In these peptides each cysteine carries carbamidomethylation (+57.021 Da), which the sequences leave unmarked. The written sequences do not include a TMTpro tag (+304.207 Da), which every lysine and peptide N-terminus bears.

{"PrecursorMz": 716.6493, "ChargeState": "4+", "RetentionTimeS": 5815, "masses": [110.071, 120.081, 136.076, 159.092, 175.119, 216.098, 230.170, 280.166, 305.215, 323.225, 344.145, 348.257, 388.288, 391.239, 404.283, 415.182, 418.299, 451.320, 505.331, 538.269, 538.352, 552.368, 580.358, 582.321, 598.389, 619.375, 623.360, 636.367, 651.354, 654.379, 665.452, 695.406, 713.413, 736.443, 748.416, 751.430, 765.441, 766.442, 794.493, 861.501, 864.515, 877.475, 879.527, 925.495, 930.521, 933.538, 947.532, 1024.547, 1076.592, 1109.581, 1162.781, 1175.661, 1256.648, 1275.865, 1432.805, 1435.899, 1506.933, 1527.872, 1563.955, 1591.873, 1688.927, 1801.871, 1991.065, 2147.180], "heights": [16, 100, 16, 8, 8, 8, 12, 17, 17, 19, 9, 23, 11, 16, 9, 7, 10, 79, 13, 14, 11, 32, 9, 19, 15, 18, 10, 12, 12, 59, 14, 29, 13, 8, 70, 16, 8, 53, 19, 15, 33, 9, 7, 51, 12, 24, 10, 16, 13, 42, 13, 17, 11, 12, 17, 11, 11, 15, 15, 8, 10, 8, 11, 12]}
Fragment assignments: imm(F) (120.081), tag ion (305.215), y1 (451.320), b2 (505.331), internal-PPPVM[Oxidation] (538.269), y2 (598.389), b3 (619.375), internal-PPPVM[Oxidation]L (651.354), y3-H2O (695.406), y3 (713.413), b4 (748.416), b5 (861.501), y5 (925.495), b6-H2O (930.521), b7 (1076.592), b8 (1175.661), y11-CH4SO (1527.872), y11 (1591.873), y12 (1688.927)
Putative peptide: SINELSQVPPPVM[Oxidation]LLPDDFK
ID confidence: 75%
Lower-ranked matches: SINELSQVPP[Oxidation]PVMLLPDDFK, 10%; SINELSQVPPP[Oxidation]VMLLPDDFK, 10%
Positional isomers that this scan does not fully resolve.
Protein: Phosphatidylinositol 5-phosphate 4-kinase type-2 gamma (Pip4k2c, O88370); Taxon: Rattus norvegicus

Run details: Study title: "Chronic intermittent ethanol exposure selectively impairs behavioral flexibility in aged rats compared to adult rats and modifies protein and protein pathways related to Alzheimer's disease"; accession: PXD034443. The sample was sourced from Rattus norvegicus. The sample: material: hippocampus; time: aged (70 weeks old at start); tmt mix: ethanol gavage and water gavage rats; fraction: 4. Cleavage enzyme: trypsin. Which instrument? Q Exactive HF.